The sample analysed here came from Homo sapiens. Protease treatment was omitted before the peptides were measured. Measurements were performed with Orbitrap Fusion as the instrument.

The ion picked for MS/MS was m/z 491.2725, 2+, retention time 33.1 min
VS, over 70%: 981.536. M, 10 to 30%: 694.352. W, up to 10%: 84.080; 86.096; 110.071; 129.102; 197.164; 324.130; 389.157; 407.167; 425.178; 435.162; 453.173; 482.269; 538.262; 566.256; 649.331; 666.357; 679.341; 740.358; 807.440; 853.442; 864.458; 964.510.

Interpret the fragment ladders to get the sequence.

Precursor record: m/z 491.2725 | charge 2+ | neutral mass 980.530 Da.

y fragments, read from the C-terminus, starting with one water and one proton (19.018):
y 482.269: +463.251 = a gap that this step does not resolve
y 740.358: +258.089 = possibly E + E
y 853.442: +113.084 = L/I
Intact peptide (MH+) less the final y ion: 128.10 = K

With a proton (1.007) as the starting point, the b ladder from the N-terminus reads:
b 694.352: +693.345 = a gap that this step does not resolve
b 807.440: +113.088 = L/I
b 864.458: +57.018 = G
Taking water and the last b ion from MH+ leaves 99.07 = V

Joining the ladders at b 694.352 and y 482.269: 194.08 = a mass that would fit G + H

The steps fix KL<258.089><194.08>LGV, where a mass stands for residues that they leave open. L stands for leucine or isoleucine, which have the same mass.

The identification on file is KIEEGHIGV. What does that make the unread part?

EE accounts for the 258.089 gap (calc. 258.085).
GH accounts for the 194.08 gap (calc. 194.080).
The peptide's calculated mass is 980.529 Da.

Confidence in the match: 0.99
Ion assignments: 981.54 [prec], 694.35 [b6], 84.08 [Imm-K-NH3], 86.10 [Imm-L/I], 110.07 [Imm-H], 666.36 [a6], 740.36 [y7], 853.44 [y8], 807.44 [b7], 864.46 [b8], 482.27 [y5]